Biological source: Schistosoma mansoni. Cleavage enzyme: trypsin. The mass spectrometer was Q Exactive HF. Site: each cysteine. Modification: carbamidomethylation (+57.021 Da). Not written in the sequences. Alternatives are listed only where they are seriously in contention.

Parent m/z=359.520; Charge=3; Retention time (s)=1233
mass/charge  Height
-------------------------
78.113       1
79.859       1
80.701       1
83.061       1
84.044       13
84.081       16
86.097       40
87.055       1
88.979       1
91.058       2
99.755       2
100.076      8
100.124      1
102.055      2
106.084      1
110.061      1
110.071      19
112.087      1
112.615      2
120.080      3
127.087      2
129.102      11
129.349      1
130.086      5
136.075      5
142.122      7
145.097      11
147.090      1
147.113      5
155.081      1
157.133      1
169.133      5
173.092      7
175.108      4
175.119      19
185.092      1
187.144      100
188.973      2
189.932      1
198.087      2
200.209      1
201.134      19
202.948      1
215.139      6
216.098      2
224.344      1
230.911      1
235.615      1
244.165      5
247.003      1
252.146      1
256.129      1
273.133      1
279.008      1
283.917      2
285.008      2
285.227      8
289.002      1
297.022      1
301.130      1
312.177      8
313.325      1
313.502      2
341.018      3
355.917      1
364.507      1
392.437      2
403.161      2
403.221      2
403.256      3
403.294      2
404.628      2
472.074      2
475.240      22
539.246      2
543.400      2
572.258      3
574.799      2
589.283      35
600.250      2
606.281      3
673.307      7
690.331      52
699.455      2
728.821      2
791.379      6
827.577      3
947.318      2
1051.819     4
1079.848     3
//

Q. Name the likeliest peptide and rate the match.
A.
* TIATTNYHR (confidence 0.99)

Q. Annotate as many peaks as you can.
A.
ion	m/z
Imm-L/I	86.097
Imm-N	87.055
Imm-H	110.071
Imm-R-NH3	112.087
Imm-Y	136.075
int(AT-CO)	145.097
int(AT-H2O)	155.081
int(AT)	173.092
y1	175.119
a2	187.144
int(TN-H2O)	198.087
b2	215.139
int(TN)	216.098
int(YH-CO)	273.133
int(YH)	301.130
y2	312.177
y3	475.240
y4-NH3	572.258
y4	589.283
y5-NH3	673.307
y5	690.331
y6	791.379